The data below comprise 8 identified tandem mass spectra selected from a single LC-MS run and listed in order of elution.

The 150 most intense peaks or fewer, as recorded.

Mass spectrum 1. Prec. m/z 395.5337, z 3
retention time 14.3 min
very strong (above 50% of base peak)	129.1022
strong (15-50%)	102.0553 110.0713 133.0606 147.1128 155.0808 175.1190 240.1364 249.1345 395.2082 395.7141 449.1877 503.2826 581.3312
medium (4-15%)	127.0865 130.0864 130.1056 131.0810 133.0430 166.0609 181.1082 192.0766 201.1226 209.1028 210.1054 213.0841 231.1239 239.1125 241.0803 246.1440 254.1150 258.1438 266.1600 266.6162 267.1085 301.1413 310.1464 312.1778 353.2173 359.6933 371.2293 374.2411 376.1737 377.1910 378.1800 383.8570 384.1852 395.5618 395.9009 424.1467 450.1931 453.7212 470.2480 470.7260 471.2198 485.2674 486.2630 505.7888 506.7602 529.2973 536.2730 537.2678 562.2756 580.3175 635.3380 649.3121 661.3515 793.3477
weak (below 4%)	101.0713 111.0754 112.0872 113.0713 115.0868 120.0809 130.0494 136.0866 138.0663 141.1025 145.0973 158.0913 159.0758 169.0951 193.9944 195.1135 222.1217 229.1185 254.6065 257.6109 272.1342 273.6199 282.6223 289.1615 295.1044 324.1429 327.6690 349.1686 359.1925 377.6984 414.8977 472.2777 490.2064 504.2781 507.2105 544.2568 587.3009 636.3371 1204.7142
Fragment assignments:
ion	m/z
y1 +N	133.0606
y2 +L	246.1440
y3 +K	374.2411
y4 +E	503.2826
y6 +GT	661.3515
b2 +KH	266.1600
y2-NH3	229.1185
y4-H2O	485.2674
y5-NH3	587.3009
b2-NH3	249.1345
b3-H2O	377.1910
b3-NH3	378.1800
b4-NH3++	254.1150
b5-NH3++	282.6223
b7-H2O	793.3477
internal EKL-H2O	353.2173
internal TEK	359.1925
internal EKL	371.2293
internal TEKL	472.2777
imm. E	102.0553
imm. H	110.0713
imm. H isotope	111.0754
What it could be:
1) KHEEGTEKLN | very strong
Theoretical neutral mass: 1183.5833 Da
Taxon: Mus musculus
Stretches of unproven order: K1-H2, G5-T6

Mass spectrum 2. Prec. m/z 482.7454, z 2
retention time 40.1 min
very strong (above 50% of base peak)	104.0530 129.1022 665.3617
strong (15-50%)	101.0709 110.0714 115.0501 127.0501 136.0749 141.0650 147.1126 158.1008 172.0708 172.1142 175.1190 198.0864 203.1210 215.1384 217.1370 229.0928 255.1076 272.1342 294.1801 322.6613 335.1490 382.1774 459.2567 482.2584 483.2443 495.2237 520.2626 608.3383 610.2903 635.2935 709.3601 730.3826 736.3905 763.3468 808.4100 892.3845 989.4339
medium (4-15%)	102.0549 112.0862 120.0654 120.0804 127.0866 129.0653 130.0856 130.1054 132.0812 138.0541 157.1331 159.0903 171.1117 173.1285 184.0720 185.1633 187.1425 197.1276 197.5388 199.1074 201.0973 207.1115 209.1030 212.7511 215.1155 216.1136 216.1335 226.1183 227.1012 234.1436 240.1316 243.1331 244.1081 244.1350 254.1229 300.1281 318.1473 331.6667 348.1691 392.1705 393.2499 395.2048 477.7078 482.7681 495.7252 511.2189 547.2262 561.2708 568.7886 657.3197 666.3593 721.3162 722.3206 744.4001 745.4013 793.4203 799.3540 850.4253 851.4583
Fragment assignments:
ion	m/z
y1 +K	147.1126
y2 +F	294.1801
y3 +V	393.2499
y6 +GTG	608.3383
y7 +G	665.3617
y8 +A	736.3905
y9 +G	793.4203
b2 +GG	115.0501
b3 +G	172.0708
b4 +G	229.0928
b5 +A	300.1281
y1-H2O	129.1022
y1-NH3	130.0856
a4	201.0973
a5	272.1342
imm. F	120.0804
y1-H2O isotope	130.1054
y7 isotope	666.3593
What it could be:
1) GGGGAGGTGVFK | very strong
Theoretical neutral mass: 963.4774 Da
Taxon: Mus musculus
Stretches of unproven order: G7-G9
Likely co-fragmented peptide: MVSQSHAVVPEGADKGC(cam)R, 4+, precursor 482.73. Ions: y1 175.1190, b3 318.1473, y2 335.1490, y3 392.1705, y4 520.2626, y5 635.2935, y7 763.3468

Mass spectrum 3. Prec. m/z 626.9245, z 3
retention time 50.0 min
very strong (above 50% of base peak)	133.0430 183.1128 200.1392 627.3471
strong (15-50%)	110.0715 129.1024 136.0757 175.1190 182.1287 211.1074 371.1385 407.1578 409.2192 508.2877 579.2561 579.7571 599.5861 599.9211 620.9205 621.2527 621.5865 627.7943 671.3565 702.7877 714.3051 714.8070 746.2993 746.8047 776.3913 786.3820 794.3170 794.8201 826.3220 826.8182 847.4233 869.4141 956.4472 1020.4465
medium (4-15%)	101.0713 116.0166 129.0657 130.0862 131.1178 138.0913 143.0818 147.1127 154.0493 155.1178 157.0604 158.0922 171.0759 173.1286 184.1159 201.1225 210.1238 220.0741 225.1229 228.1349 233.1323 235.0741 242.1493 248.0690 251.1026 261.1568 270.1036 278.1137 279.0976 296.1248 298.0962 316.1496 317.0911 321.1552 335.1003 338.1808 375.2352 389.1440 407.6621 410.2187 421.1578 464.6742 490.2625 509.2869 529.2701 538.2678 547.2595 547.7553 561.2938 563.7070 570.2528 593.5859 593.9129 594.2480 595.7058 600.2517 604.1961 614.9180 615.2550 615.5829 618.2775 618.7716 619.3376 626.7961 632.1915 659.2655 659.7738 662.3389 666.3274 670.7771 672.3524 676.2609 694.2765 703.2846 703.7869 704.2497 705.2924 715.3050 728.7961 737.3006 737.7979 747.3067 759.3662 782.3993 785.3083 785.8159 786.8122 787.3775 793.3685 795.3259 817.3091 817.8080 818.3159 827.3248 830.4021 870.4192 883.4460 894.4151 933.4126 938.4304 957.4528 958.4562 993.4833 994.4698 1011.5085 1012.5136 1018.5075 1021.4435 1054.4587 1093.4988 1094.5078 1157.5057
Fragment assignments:
ion	m/z
y1 +R	175.1190
y2 +Y	338.1808
y3 +A	409.2192
y4 +V	508.2877
y5 +Y	671.3565
y6 +D	786.3820
y7 +M(ox)	933.4126
y8 +S	1020.4465
y9 +H	1157.5057
y9++	579.2561
y10++ +C(cam)	659.2655
y11++ +S	702.7877
y12++ +S	746.2993
y13++ +C(cam)	826.3220
b2 +QV	228.1349
y1-NH3	158.0922
y2-NH3	321.1552
y7-CH4SO	869.4141
y8-CH4SO	956.4472
y9-CH4SO++	547.2595
y9-H2O++	570.2528
y11-NH3++	694.2765
y12-CH4SO++	714.3051
y12-H2O++	737.3006
y13-CH4SO++	794.3170
y13-H2O++	817.3091
y13-NH3++	817.8080
b2-H2O	210.1238
b2-NH3	211.1074
b3-NH3	371.1385
b6-H2O	704.2497
b7-H2O++	421.1578
b8-H2O++	464.6742
b10-H2O++	595.7058
a1	101.0713
a2	200.1392
precursor-H2O+++	620.9205
precursor-NH3+++	621.2527
internal C(cam)S-CO	220.0741
internal SM(ox)	235.0741
internal C(cam)S	248.0690
internal DY-CO	251.1026
internal C(cam)H-CO	270.1036
internal DY	279.0976
internal C(cam)H	298.0962
internal C(cam)SS-H2O	317.0911
internal C(cam)SS	335.1003
imm. H	110.0715
imm. C(cam)	133.0430
imm. Y	136.0757
y3 isotope	410.2187
y4 isotope	509.2869
y9++ isotope	579.7571
precursor-NH3+++ isotope	621.5865
y11++ isotope	703.2846
y11++ 2nd isotope	703.7869
y12-CH4SO++ isotope	714.8070
y12-CH4SO++ 2nd isotope	715.3050
y12-H2O++ isotope	737.7979
y12++ isotope	746.8047
y12++ 2nd isotope	747.3067
y13-CH4SO++ isotope	794.8201
y13-CH4SO++ 2nd isotope	795.3259
y13-NH3++ isotope	818.3159
y13++ isotope	826.8182
y13++ 2nd isotope	827.3248
y7-CH4SO isotope	870.4192
y8-CH4SO isotope	957.4528
y8-CH4SO 2nd isotope	958.4562
y8 isotope	1021.4435
What it could be:
1) QVC(cam)SSC(cam)HSM(ox)DYVAYR | very strong
Theoretical neutral mass: 1877.7495 Da
Taxon: Mus musculus
Stretches of unproven order: Q1-V2

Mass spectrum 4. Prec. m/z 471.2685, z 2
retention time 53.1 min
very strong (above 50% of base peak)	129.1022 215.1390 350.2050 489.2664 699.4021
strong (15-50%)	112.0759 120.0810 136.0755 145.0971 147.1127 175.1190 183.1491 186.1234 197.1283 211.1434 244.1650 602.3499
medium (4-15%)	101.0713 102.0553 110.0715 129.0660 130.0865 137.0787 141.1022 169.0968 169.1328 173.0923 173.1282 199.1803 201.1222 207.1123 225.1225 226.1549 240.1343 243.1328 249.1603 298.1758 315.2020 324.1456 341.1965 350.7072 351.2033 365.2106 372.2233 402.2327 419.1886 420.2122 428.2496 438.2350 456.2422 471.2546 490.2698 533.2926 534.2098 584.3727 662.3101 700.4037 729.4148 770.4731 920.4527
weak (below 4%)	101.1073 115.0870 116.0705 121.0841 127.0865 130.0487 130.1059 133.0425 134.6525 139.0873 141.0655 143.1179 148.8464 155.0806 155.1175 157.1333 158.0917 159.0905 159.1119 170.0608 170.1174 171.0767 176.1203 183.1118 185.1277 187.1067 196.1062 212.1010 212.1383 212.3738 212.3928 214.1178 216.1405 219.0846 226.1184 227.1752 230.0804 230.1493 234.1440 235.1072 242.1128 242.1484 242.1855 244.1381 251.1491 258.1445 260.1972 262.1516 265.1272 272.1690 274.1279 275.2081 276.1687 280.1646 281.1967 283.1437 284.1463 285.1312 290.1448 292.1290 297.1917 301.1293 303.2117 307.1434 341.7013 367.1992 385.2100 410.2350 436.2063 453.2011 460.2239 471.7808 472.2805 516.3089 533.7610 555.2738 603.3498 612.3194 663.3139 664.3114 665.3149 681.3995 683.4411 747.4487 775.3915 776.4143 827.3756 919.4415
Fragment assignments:
ion	m/z
y1 +K	147.1127
y2 +P	244.1650
y3 +A	315.2020
y4 +S	402.2327
y5 +S	489.2664
y6 +L	602.3499
y7 +P	699.4021
y7++	350.2050
b2 +EI	243.1328
y1-H2O	129.1022
y1-NH3	130.0865
y2-H2O	226.1549
y3-H2O	297.1917
y3-NH3	298.1758
y4-NH3	385.2100
y7-H2O++	341.1965
b2-H2O	225.1225
a1	102.0553
a2	215.1390
internal AP-CO	141.1022
internal AP	169.0968
internal LS-CO	173.1282
internal LS-H2O	183.1118
internal IP-CO	183.1491
internal LS	201.1222
internal IP	211.1434
internal PLSSA	456.2422
imm. K	101.1073
y1-H2O isotope	130.1059
a2 isotope	216.1405
b2 isotope	244.1381
y7-H2O++ isotope	341.7013
y7++ isotope	350.7072
y5 isotope	490.2698
y6 isotope	603.3498
y7 isotope	700.4037
What it could be:
1) EIPLSSAPK | very strong
Theoretical neutral mass: 940.5229 Da
Taxon: Mus musculus
Stretches of unproven order: E1-I2

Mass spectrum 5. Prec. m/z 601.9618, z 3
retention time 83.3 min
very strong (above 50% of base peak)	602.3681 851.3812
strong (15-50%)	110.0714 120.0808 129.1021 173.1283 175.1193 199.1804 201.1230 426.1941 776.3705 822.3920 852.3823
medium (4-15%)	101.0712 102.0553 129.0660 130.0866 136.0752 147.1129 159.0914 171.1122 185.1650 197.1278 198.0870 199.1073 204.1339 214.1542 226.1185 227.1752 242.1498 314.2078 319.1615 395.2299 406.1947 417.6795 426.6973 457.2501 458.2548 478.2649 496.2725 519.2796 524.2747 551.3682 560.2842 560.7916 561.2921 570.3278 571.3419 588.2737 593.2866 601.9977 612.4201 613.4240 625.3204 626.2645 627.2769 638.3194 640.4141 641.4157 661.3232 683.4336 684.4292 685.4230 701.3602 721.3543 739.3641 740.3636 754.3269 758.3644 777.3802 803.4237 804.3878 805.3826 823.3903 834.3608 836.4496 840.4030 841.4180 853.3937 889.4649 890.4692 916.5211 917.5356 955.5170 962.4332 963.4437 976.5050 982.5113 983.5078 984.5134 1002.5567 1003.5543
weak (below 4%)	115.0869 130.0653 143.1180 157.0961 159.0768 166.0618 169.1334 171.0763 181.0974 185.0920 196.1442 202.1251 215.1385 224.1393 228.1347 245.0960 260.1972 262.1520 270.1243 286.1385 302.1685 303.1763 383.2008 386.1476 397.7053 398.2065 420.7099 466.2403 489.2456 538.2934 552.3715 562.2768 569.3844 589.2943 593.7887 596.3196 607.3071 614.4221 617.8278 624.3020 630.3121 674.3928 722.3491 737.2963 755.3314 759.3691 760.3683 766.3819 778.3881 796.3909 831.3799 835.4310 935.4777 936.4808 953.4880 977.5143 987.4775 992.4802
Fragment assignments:
ion	m/z
y1 +R	175.1193
y2 +Q	303.1763
y3 +Y	466.2403
y4 +C(cam)	626.2645
y5 +Q	754.3269
y6 +P	851.3812
y6++	426.1941
b2 +TP	199.1073
b5 +PSL	496.2725
b6 +E	625.3204
b7 +N	739.3641
b8 +T	840.4030
b9 +L	953.4880
y5-NH3	737.2963
y6-NH3	834.3608
y6-NH3++	417.6795
b2-H2O	181.0974
b5-H2O	478.2649
b6-H2O	607.3071
b7-H2O	721.3543
b8-H2O	822.3920
b9-H2O	935.4777
a2	171.1122
internal PQC(cam)	386.1476
internal PPSL	395.2299
imm. Q	101.0712
imm. E	102.0553
imm. Y	136.0752
y6++ isotope	426.6973
b7 isotope	740.3636
y5 isotope	755.3314
b8-H2O isotope	823.3903
y6 isotope	852.3823
b9-H2O isotope	936.4808
What it could be:
1) TPPSLENTLPQC(cam)YQR | very strong
Theoretical neutral mass: 1802.8621 Da
Taxon: Mus musculus
Stretches of unproven order: T1-P2, P3-L5

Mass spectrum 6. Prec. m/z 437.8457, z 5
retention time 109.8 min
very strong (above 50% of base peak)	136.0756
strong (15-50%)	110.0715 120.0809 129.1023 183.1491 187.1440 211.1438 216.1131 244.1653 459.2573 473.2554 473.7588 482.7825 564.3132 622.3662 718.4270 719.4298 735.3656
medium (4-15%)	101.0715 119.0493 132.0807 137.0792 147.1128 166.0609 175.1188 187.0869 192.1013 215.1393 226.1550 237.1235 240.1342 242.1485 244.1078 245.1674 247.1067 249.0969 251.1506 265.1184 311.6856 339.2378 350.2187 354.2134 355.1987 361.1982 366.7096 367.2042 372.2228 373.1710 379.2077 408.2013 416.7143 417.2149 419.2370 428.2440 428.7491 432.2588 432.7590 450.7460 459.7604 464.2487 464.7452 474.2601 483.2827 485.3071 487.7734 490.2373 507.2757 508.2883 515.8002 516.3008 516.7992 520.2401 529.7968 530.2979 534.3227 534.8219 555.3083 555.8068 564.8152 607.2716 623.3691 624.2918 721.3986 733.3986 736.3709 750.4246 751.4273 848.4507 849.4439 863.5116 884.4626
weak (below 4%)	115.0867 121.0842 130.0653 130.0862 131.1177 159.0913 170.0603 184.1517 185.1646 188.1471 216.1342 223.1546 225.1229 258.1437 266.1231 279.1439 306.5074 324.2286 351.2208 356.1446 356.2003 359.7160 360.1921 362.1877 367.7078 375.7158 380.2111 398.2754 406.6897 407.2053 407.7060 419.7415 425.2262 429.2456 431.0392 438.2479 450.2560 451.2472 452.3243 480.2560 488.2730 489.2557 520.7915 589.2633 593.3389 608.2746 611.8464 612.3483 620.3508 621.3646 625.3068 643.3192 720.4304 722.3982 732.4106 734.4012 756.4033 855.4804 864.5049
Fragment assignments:
ion	m/z
y1 +K	147.1128
y2 +P	244.1653
y3 +Q	372.2228
y4 +I	485.3071
y5 +H	622.3662
y5++	311.6856
y6 +Q	750.4246
y6++	375.7158
y7 +L	863.5116
y7++	432.2588
y8++ +T	482.7825
y9++ +Y	564.3132
b2 +KE	258.1437
b3 +D	373.1710
b3++	187.0869
b4 +F	520.2401
b5 +S	607.2716
b6 +K	735.3656
b7++ +P	416.7143
b8++ +I	473.2554
b9++ +I	529.7968
y1-H2O	129.1023
y1-NH3	130.0862
y2-H2O	226.1550
y3-H2O	354.2134
y3-NH3	355.1987
y6-NH3	733.3986
y6-NH3++	367.2042
y9-H2O++	555.3083
y10-H2O++	611.8464
b2-H2O	240.1342
b3-NH3	356.1446
b5-H2O	589.2633
b7-H2O++	407.7060
b7-NH3++	408.2013
b8-H2O++	464.2487
b9-H2O++	520.7915
internal PI-CO	183.1491
internal TL-CO	187.1440
internal PI	211.1438
internal TL	215.1393
internal SK	216.1342
internal HI-CO	223.1546
internal YT-CO	237.1235
internal LQ	242.1485
internal YT-H2O	247.1067
internal HI	251.1506
internal YT	265.1184
internal QH	266.1231
internal PII	324.2286
internal KPI	339.2378
internal LQH	379.2077
internal KPII	452.3243
internal TLQH	480.2560
imm. Q	101.0715
imm. H	110.0715
imm. F	120.0809
imm. Y	136.0756
imm. F isotope	121.0842
imm. Y isotope	137.0792
internal PI-CO isotope	184.1517
internal TL-CO isotope	188.1471
y2 isotope	245.1674
y3-NH3 isotope	356.2003
y6-NH3++ isotope	367.7078
internal LQH isotope	380.2111
b7++ isotope	417.2149
y7++ isotope	432.7590
b8++ isotope	473.7588
b8++ 2nd isotope	474.2601
y8++ isotope	483.2827
b9++ isotope	530.2979
y9-H2O++ isotope	555.8068
y9++ isotope	564.8152
b5 isotope	608.2746
y10-H2O++ isotope	612.3483
y5 isotope	623.3691
y6-NH3 isotope	734.4012
b6 isotope	736.3709
y6 isotope	751.4273
What it could be:
1) KEDFSKPIIYTLQHIQPK | very strong
Theoretical neutral mass: 2184.1943 Da
Taxon: Mus musculus
Stretches of unproven order: K1-E2

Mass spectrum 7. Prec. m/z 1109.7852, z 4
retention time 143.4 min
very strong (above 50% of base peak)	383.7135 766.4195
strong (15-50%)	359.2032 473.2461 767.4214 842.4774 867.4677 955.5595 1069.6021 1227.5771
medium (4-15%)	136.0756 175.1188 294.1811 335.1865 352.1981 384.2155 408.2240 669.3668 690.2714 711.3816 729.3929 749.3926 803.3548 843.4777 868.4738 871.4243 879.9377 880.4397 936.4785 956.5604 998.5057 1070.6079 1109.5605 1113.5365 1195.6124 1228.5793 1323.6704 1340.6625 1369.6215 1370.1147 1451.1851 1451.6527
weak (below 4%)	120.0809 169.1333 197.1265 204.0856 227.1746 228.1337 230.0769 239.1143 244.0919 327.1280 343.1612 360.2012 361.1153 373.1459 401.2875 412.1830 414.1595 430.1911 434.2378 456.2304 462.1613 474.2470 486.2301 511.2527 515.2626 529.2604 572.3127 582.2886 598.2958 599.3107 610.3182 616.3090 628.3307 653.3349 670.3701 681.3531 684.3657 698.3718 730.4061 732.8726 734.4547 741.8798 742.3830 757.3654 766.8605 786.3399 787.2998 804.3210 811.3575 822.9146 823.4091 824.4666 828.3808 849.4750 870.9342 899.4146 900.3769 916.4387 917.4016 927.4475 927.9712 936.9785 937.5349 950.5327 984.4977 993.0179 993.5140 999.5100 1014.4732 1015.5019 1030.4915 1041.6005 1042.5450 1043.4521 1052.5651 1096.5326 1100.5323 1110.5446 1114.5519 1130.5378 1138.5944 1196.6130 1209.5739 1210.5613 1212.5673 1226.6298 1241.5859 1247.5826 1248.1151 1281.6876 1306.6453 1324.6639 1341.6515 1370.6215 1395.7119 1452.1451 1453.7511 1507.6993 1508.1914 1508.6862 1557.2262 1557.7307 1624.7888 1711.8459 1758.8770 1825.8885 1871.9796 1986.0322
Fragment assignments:
ion	m/z
y1 +R	175.1188
y3 +LL	401.2875
y6 +GLY	734.4547
y7 +D	849.4750
y8 +T	950.5327
y10 +GM	1138.5944
y11 +G	1195.6124
y12 +Q	1323.6704
b23++	1247.5826
b25++ +ED	1369.6215
b27++ +YL	1507.6993
b28++ +V	1557.2262
y12-NH3	1306.6453
y12-H2O++	653.3349
y18-H2O++	998.5057
imm. F	120.0809
imm. Y	136.0756
y11 isotope	1196.6130
y12 isotope	1324.6639
b25++ isotope	1370.1147
b25++ 2nd isotope	1370.6215
b27++ isotope	1508.1914
b27++ 2nd isotope	1508.6862
b28++ isotope	1557.7307
What it could be:
1) (ac)-AGSAVDSANHLTYFFGNITREEAEDYLVQGGMTDGLYLLR | strong
Theoretical neutral mass: 4435.1067 Da
Taxon: Mus musculus
Stretches of unproven order: A1-A23, E24-D25, Y26-L27, G31-M32, G35-Y37
Likely co-fragmented peptide: THLYTLILNPDNSFEILVDQSVVNSGNLLNDMTPPVNPSR, 4+, precursor 1110.07. Ions: b2 239.1143, b3 352.1981, y3 359.2032, y4 473.2461, b4 515.2626, y5 572.3127, b5 616.3090, y6 669.3668, b6 729.3929, y7 766.4195, b7 842.4774, y8 867.4677, b8 955.5595, b9 1069.6021, y10 1113.5365, y11 1227.5771, b11 1281.6876, y12 1340.6625, y13 1453.7511, y16 1711.8459, b15 1758.8770, y17 1825.8885

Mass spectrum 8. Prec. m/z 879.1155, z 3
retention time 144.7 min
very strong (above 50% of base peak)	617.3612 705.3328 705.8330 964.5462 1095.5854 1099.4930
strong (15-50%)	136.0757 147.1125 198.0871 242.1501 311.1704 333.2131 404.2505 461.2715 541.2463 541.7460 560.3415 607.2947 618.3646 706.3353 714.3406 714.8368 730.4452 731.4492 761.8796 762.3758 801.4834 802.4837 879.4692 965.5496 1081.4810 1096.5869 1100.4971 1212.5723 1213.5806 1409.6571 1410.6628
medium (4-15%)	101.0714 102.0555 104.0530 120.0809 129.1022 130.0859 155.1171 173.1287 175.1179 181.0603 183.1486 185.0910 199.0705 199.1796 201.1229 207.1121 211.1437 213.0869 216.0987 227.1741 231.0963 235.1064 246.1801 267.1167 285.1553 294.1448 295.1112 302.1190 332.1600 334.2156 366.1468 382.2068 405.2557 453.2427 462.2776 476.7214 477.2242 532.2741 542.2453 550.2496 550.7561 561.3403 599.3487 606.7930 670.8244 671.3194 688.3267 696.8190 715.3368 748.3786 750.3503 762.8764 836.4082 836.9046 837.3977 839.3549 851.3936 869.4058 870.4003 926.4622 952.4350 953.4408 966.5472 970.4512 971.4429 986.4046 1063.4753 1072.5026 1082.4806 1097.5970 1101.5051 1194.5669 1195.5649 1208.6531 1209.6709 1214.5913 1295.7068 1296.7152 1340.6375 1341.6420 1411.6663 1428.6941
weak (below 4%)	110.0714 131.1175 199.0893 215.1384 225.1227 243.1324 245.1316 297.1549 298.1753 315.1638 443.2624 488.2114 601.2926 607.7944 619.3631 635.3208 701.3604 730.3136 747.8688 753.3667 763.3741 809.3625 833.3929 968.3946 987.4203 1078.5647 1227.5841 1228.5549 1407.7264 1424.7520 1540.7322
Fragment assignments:
ion	m/z
y1 +K	147.1125
y2 +V	246.1801
y3 +S	333.2131
y4 +A	404.2505
y5 +G	461.2715
y6 +V	560.3415
y7 +G	617.3612
y8 +L	730.4452
y9 +A	801.4834
y10 +Y	964.5462
y11 +M	1095.5854
y13 +SI	1295.7068
b2 +LP	211.1437
b3 +S	298.1753
b5 +FS	532.2741
b8 +SSY	869.4058
b9 +T	970.4512
b10 +E	1099.4930
b11 +L	1212.5723
b12 +Q	1340.6375
y1-H2O	129.1022
y1-NH3	130.0859
y5-H2O	443.2624
y7-H2O	599.3487
y11-NH3	1078.5647
b6-H2O	601.2926
b7-H2O	688.3267
b8-H2O	851.3936
b9-H2O	952.4350
b10-H2O	1081.4810
b11-H2O	1194.5669
b13-H2O	1409.6571
a2	183.1486
internal SI-CO	173.1287
internal PS	185.0910
internal QS-H2O	198.0871
internal SI	201.1229
internal SF-CO	207.1121
internal TE-H2O	213.0869
internal EL-CO	215.1384
internal QS	216.0987
internal EL-H2O	225.1227
internal TE	231.0963
internal SF	235.1064
internal LQ	242.1501
internal EL	243.1324
internal IM	245.1316
internal MY-CO	267.1167
internal GVGA	285.1553
internal MY	295.1112
internal VGAS	315.1638
internal PSF	332.1600
internal MYA	366.1468
imm. Q	101.0714
imm. E	102.0555
imm. M	104.0530
imm. F	120.0809
imm. Y	136.0757
internal QS-H2O isotope	199.0893
y3 isotope	334.2156
y4 isotope	405.2557
y5 isotope	462.2776
y6 isotope	561.3403
y7 isotope	618.3646
y7 2nd isotope	619.3631
y8 isotope	731.4492
y9 isotope	802.4837
b9-H2O isotope	953.4408
y10 isotope	965.5496
y10 2nd isotope	966.5472
b10-H2O isotope	1082.4806
y11 isotope	1096.5869
y11 2nd isotope	1097.5970
b10 isotope	1100.4971
b10 2nd isotope	1101.5051
b11-H2O isotope	1195.5649
b11 isotope	1213.5806
b11 2nd isotope	1214.5913
y13 isotope	1296.7152
b12 isotope	1341.6420
b13-H2O isotope	1410.6628
b13-H2O 2nd isotope	1411.6663
What it could be:
1) LPSFSSSYTELQSIMYALGVGASVK | very strong
Theoretical neutral mass: 2634.3251 Da
Taxon: Mus musculus
Stretches of unproven order: L1-P2, F4-S5, S6-Y8, S13-I14

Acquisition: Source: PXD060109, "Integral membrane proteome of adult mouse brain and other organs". Organism of origin: Mus musculus. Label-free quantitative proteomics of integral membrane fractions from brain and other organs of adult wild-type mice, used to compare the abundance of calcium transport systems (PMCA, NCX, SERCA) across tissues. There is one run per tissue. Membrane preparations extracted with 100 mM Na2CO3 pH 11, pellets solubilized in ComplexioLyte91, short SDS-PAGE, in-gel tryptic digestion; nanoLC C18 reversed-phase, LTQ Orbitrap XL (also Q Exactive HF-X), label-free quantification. Conditions of this sample: genotype: wild type; material: spleen; extract: integral membrane fraction (carbonate-extracted); time: adult. The digesting enzyme was trypsin.